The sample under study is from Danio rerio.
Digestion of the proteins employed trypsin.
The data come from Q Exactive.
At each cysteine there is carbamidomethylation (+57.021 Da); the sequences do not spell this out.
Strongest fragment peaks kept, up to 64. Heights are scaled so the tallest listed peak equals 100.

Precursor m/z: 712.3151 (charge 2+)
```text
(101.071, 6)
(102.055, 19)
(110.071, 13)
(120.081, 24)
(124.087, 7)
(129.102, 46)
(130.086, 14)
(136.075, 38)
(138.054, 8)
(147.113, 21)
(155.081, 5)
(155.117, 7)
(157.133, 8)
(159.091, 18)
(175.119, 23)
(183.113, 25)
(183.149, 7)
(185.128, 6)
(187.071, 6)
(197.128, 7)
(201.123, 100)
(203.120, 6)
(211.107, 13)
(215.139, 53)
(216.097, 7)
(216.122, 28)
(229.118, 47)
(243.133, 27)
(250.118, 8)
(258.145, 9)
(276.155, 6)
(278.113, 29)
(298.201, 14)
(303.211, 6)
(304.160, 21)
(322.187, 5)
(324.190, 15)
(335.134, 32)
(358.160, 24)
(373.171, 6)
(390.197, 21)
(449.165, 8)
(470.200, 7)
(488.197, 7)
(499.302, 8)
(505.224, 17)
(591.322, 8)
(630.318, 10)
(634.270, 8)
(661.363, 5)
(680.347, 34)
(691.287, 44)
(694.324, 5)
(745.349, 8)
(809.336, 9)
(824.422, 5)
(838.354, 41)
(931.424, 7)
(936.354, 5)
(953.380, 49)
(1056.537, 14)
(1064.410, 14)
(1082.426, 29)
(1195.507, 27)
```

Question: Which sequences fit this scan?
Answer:
#1 EVLEDFGEDNEK, 99%

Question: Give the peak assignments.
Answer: 102.055 (a1) | 120.081 (Imm-F) | 129.102 (y1-H2O) | 130.086 (y1-NH3) | 147.113 (y1) | 187.071 (internal-GE) | 201.123 (a2) | 211.107 (b2-H2O) | 215.139 (internal-LE-CO) | 229.118 (b2) | 243.133 (internal-LE) | 258.145 (y2-H2O) | 276.155 (y2) | 324.190 (b3-H2O) | 358.160 (internal-LED) | 373.171 (y3-NH3) | 390.197 (y3) | 449.165 (internal-EDFG) | 488.197 (y4-NH3) | 505.224 (y4) | 634.270 (y5) | 691.287 (y6) | 838.354 (y7) | 936.354 (y8-NH3) | 953.380 (y8) | 1064.410 (y9-H2O) | 1082.426 (y9) | 1195.507 (y10)

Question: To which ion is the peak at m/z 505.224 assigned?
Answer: The signal at m/z 505.224 corresponds to y4, namely the last 4 residues (DNEK), charge 1+.

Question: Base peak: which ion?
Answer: m/z 201.123 is assigned as a2, that is, the first 2 residues (EV), charge 1+, minus CO.

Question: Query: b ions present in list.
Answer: b2.